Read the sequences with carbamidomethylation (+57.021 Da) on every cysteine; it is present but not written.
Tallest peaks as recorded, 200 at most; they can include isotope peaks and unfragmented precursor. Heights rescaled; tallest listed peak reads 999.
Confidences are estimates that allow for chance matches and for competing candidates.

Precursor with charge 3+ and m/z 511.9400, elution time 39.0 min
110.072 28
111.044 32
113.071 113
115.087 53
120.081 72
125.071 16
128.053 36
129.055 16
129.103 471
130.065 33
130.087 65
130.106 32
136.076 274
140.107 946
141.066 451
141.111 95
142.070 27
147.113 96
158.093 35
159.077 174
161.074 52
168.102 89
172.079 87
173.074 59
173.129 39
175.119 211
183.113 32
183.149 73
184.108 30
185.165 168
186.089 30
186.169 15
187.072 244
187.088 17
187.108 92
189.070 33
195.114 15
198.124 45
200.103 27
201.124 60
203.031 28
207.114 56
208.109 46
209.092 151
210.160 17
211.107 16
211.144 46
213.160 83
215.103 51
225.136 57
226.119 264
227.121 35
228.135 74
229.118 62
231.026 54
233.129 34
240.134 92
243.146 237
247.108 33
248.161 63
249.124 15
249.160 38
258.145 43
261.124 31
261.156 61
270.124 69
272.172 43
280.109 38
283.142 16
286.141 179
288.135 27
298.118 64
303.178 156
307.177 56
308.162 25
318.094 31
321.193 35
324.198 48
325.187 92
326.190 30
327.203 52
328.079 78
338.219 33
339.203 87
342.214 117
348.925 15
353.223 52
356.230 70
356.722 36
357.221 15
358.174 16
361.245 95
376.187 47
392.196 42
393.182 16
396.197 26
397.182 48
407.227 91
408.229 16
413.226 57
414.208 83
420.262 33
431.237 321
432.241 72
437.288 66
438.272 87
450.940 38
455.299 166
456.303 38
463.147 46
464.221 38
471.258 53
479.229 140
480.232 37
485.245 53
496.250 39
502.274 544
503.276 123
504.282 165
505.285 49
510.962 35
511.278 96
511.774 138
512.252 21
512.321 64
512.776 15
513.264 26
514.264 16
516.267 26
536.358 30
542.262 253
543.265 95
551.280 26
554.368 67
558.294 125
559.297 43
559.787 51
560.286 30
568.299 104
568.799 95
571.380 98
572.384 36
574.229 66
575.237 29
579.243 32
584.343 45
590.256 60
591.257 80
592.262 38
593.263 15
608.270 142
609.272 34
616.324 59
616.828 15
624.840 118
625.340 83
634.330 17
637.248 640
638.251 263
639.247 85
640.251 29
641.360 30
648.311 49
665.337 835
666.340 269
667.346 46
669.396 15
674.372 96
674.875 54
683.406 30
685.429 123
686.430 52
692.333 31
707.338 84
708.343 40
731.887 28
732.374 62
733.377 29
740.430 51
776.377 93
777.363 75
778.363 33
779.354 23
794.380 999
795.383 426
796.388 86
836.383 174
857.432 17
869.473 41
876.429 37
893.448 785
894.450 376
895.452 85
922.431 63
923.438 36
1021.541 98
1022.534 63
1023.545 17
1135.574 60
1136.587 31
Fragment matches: imm. Y at 136.076, y1-NH3 at 158.093, a2 at 159.077, y1 at 175.119, int(VL-CO) at 185.165, int(VL-CO) isotope at 186.169, b2 at 187.072, int(N[Deamidated]V-CO) at 187.108, int(AQ) at 200.103, int(VE-CO) at 201.124, int(VE-H2O) at 211.107, int(VL) at 213.160, int(N[Deamidated]V) at 215.103, int(LN) at 228.135, int(VE) at 229.118, int(NK) at 243.146, a3 at 258.145, b3 at 286.141, y2 at 303.178, int(VLN) at 327.203, int(NKV) at 342.214, int(LNK) at 356.230, y3-H2O at 413.226, y3-NH3 at 414.208, y3 at 431.237, y3 isotope at 432.241, int(VLNK) at 455.299, int(VLNK) isotope at 456.303, int(NKVE) at 471.258, y4-NH3 at 485.245, y4 at 502.274, y4 isotope at 503.276, y9-NH3++ at 559.787, y9-NH3++ isotope at 560.286, y9++ at 568.299, y9++ isotope at 568.799, b11++ at 616.324, b11++ isotope at 616.828, y10++ at 624.840, y10++ isotope at 625.340, b6 at 641.360, y5-NH3 at 648.311, y5 at 665.337, y5 isotope at 666.340, y5 2nd isotope at 667.346, y11++ at 674.372, y11++ isotope at 674.875, y12++ at 731.887, b7 at 740.430, y6 at 794.380, y6 isotope at 795.383, y6 2nd isotope at 796.388, b8 at 869.473, y7-NH3 at 876.429, y7 at 893.448, y7 isotope at 894.450, y7 2nd isotope at 895.452, y8 at 1021.541
Proposed sequence: AN[Deamidated]VLNKVEYAQQR (confidence 0.99)
Molecular formula: C66H108N20O22
Calculated mass: 1532.7947 Da
Mass error: +2.3 ppm
Bonds covered: 12 of 12
Species: Homo sapiens

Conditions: The sample was taken from Homo sapiens. Peptides were produced with trypsin as the protease. The fragmentation method was HCD.